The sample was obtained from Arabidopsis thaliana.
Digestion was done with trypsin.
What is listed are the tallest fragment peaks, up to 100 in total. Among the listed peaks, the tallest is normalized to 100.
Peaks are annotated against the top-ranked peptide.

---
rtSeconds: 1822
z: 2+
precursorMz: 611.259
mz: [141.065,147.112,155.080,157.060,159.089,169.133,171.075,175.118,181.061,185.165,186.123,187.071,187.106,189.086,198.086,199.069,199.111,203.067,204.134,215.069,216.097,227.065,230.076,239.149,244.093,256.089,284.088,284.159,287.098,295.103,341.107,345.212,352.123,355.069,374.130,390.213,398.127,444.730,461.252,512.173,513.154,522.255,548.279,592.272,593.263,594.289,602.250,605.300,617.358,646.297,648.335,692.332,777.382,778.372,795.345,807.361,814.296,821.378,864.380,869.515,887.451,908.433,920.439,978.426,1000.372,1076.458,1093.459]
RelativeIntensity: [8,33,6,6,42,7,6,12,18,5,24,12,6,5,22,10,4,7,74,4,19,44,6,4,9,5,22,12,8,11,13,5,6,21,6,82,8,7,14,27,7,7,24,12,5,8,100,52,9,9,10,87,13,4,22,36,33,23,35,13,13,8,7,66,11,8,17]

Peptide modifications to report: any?
Negative.

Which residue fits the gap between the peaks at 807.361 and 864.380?
The interval measures 57.019 and matches glycine (G), residue mass 57.021.

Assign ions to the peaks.
y1+ (147.112); y2+ (204.134); y3+ (390.213); y4+ (461.252); y5+ (548.279); y6+ (605.300); y7+ (692.332); y8+ (807.361); y9+ (864.380); y11+ (978.426); y12+ (1093.459); b2+ (244.093); y2-H2O+ (186.123); y2-NH3+ (187.106); b2-NH3+ (227.065); b3-NH3+ (284.088); b4-NH3+ (341.107); b5-NH3+ (398.127); b6-H2O+ (512.173); b6-NH3+ (513.154); b10-H2O+ (814.296); b11-H2O+ (1000.372); a2+ (216.097); parent-H2O++ (602.250); int DS (203.067); int DGG (230.076); int DGGG (287.098); W immonium (159.089)

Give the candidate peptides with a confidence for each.
QDGGGDSGSAWGK, probability 0.99

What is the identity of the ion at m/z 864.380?
At m/z 864.380: y9+, corresponding to the last 9 residues (GDSGSAWGK), charge 1+.

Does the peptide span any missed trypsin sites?
Missed sites: 0.

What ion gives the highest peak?
Identity of m/z 602.250: parent-H2O++ - the whole peptide after loss of water.

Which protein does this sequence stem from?
Protein RNA-directed DNA methylation 3 (RDM3, F4JW79), residues 1207 to 1219 (shared; other genes: 4).